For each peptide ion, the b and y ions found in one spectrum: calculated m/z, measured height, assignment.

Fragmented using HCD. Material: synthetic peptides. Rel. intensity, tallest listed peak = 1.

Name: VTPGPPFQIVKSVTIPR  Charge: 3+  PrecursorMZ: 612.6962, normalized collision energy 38
175.1190 ... 0.19 (y1), 201.1234 ... 0.33 (b2), 272.1717 ... 0.32 (y2),
385.2558 ... 0.11 (y3), 400.7531 ... 0.10 (y7(2+)), 450.2873 ... 0.01 (y8(2+)),
486.3035 ... 0.45 (y4), 506.8293 ... 0.02 (y9(2+)), 570.8586 ... 0.06 (y10(2+)),
585.3719 ... 0.27 (y5), 644.3928 ... 0.12 (y11(2+)), 672.4039 ... 0.96 (y6),
692.9192 ... 0.48 (y12(2+)), 741.4456 ... 1.00 (y13(2+)), 769.9563 ... 0.34 (y14(2+)),
800.4988 ... 0.70 (y7), 818.4827 ... 0.11 (y15(2+)), 899.5673 ... 0.57 (y8),
1012.6514 ... 0.39 (y9), 1140.7100 ... 0.17 (y10), 1287.7783 ... 0.11 (y11),
1384.8311 ... 0.31 (y12), 1481.8839 ... 0.02 (y13)

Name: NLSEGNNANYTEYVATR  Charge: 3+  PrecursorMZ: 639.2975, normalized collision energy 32
175.1190 ... 0.27 (y1), 228.1343 ... 0.67 (b2), 347.2037 ... 0.39 (y3),
446.2722 ... 0.41 (y4), 609.3355 ... 0.69 (y5), 729.3162 ... 0.16 (b7),
738.3781 ... 0.68 (y6), 800.3533 ... 0.17 (b8), 839.4258 ... 1.00 (y7),
1002.4891 ... 0.48 (y8), 1116.5320 ... 0.33 (y9)

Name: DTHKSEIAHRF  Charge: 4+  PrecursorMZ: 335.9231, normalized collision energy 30
166.0863 ... 0.13 (y1), 217.0819 ... 0.12 (b2), 230.1268 ... 0.31 (y3(2+)),
265.6453 ... 0.26 (y4(2+)), 322.1874 ... 0.61 (y2), 354.1408 ... 0.04 (b3),
375.5368 ... 0.37 (y9(3+)), 409.2194 ... 0.11 (y10(3+)), 430.2247 ... 0.05 (y7(2+)),
459.2463 ... 0.80 (y3), 482.2358 ... 0.08 (b4), 494.2722 ... 0.12 (y8(2+)),
530.2834 ... 1.00 (y4), 562.8016 ... 0.05 (y9(2+)), 643.3674 ... 0.18 (y5),
772.4100 ... 0.06 (y6), 859.4421 ... 0.08 (y7)

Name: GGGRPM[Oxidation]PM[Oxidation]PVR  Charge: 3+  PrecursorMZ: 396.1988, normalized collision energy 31
115.0502 ... 0.06 (b2), 164.5900 ... 0.02 (b4(2+)), 175.1190 ... 0.21 (y1),
186.1237 ... 0.03 (y3(2+)), 213.1164 ... 0.08 (b5(2+)), 274.1874 ... 0.03 (y2),
286.6341 ... 0.22 (b6(2+)), 308.1678 ... 0.13 (y5(2+)), 328.1728 ... 0.06 (b4),
335.1605 ... 0.15 (b7(2+)), 371.2401 ... 1.00 (y3), 425.2256 ... 0.04 (b5),
430.2119 ... 0.02 (y7(2+)), 508.2624 ... 0.09 (y8(2+)), 518.2755 ... 0.08 (y4),
536.7731 ... 0.10 (y9(2+)), 565.2839 ... 0.04 (y10(2+)), 572.2609 ... 0.33 (b6),
615.3283 ... 0.15 (y5)

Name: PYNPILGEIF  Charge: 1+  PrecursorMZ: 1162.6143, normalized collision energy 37
166.0863 ... 0.02 (y1), 261.1234 ... 0.46 (b2), 279.1703 ... 0.03 (y2),
375.1663 ... 1.00 (b3), 472.2191 ... 0.51 (b4), 585.3031 ... 0.09 (b5),
698.3872 ... 0.02 (b6), 755.4086 ... 0.01 (b7), 788.4553 ... 0.01 (y7),
884.4512 ... 0.01 (b8)

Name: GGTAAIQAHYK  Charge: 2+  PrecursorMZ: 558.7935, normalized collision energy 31
115.0502 ... 0.08 (b2), 147.1128 ... 0.45 (y1), 216.0979 ... 0.51 (b3),
287.1350 ... 0.21 (b4), 310.1761 ... 0.26 (y2), 358.1721 ... 0.36 (b5),
447.2350 ... 0.26 (y3), 451.2481 ... 0.19 (y8(2+)), 501.7720 ... 0.17 (y9(2+)),
518.2722 ... 0.46 (y4), 646.3307 ... 0.61 (y5), 759.4148 ... 0.79 (y6),
830.4519 ... 1.00 (y7), 901.4890 ... 0.36 (y8)

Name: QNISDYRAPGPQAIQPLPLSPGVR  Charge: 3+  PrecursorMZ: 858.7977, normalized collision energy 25
175.1190 ... 0.03 (y1), 243.1088 ... 0.12 (b2), 356.1928 ... 0.09 (b3),
363.2189 ... 0.11 (y7(2+)), 419.7609 ... 0.01 (y8(2+)), 428.2616 ... 0.05 (y4),
443.2249 ... 0.01 (b4), 468.2873 ... 0.07 (y9(2+)), 515.2936 ... 0.04 (y5),
532.3166 ... 0.05 (y10(2+)), 558.2518 ... 0.02 (b5), 600.2938 ... 0.02 (b11(2+)),
664.3231 ... 0.06 (b12(2+)), 699.8417 ... 0.26 (b13(2+)), 725.4304 ... 0.33 (y7),
736.9328 ... 0.01 (y14(2+)), 756.3837 ... 0.17 (b14(2+)), 813.9699 ... 0.06 (y16(2+)),
820.4130 ... 0.20 (b15(2+)), 838.5145 ... 0.03 (y8), 849.4885 ... 0.01 (y17(2+)),
877.4163 ... 0.03 (b7), 925.4814 ... 0.04 (b17(2+)), 927.5391 ... 0.02 (y18(2+)),
935.5673 ... 1.00 (y9), 948.4534 ... 0.09 (b8), 1009.0707 ... 0.07 (y19(2+)),
1063.6259 ... 0.22 (y10), 1066.5842 ... 0.04 (y20(2+)), 1102.5276 ... 0.04 (b10),
1110.1002 ... 0.13 (y21(2+)), 1166.6422 ... 0.18 (y22(2+)), 1176.7100 ... 0.05 (y11),
1247.7471 ... 0.02 (y12), 1398.6760 ... 0.03 (b13), 1511.7601 ... 0.05 (b14),
1639.8187 ... 0.04 (b15)

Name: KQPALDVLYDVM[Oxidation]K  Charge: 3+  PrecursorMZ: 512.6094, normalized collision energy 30
147.1128 ... 0.05 (y1), 257.1608 ... 0.05 (b2), 294.1482 ... 0.18 (y2),
327.1845 ... 0.06 (b6(2+)), 336.1571 ... 0.08 (y5(2+)), 354.2136 ... 0.01 (b3),
376.7187 ... 0.03 (b7(2+)), 392.6991 ... 0.07 (y6(2+)), 393.2166 ... 0.21 (y3),
425.2507 ... 0.12 (b4), 508.2436 ... 0.38 (y4), 538.3348 ... 0.09 (b5),
653.3617 ... 0.90 (b6), 671.3069 ... 1.00 (y5), 752.4301 ... 0.70 (b7),
784.3909 ... 0.38 (y6), 865.5142 ... 0.11 (b8), 883.4594 ... 0.03 (y7),
998.4863 ... 0.03 (y8)